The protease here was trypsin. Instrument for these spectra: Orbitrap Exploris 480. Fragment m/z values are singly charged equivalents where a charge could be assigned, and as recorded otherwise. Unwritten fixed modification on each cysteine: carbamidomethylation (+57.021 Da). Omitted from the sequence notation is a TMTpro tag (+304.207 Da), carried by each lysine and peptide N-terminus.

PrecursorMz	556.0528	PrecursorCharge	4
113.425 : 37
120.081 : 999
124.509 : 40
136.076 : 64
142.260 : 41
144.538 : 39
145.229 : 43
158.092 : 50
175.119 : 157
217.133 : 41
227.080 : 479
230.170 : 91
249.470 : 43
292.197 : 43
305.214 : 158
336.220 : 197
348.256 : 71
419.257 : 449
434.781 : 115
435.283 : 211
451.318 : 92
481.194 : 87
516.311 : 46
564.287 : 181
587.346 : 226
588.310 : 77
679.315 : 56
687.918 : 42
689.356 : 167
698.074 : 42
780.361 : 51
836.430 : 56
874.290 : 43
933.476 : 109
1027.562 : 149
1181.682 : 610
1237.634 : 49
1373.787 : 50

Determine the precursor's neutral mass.
2220.182 Da, which is the difference m/z − 1.00728 multiplied by 4.

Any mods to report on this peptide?
No modification to report.

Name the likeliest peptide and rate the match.
MKPTDLFTDFQNR, probability 0.99

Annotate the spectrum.
175.119 (y1), 564.287 (y4), 679.315 (y5), 780.361 (y6), 434.781 (b2++), 1181.682 (b5), 158.092 (y1-NH3), 120.081 (F immonium), 305.214 (whole tag)